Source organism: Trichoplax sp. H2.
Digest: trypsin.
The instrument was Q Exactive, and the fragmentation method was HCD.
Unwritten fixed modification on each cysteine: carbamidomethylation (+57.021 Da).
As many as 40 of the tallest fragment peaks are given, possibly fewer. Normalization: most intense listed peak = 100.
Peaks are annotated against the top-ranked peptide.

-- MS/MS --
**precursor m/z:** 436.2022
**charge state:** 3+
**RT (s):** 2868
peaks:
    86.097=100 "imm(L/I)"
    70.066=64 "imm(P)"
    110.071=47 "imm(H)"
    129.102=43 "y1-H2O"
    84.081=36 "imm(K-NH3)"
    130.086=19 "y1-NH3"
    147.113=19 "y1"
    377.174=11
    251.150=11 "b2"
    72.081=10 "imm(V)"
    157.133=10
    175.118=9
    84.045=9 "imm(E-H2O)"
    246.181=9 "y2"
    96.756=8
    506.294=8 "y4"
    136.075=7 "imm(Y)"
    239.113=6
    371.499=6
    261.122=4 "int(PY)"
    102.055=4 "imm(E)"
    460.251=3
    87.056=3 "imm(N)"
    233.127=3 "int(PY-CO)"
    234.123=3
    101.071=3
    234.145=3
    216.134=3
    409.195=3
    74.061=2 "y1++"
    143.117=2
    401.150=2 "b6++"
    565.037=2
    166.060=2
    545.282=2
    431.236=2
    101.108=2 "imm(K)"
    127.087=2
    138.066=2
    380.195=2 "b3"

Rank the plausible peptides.
LHECNM[Oxidation]PYVK
Match probability: 99%

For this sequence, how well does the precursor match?
Calc. m/z 436.2021, error +0.1 ppm.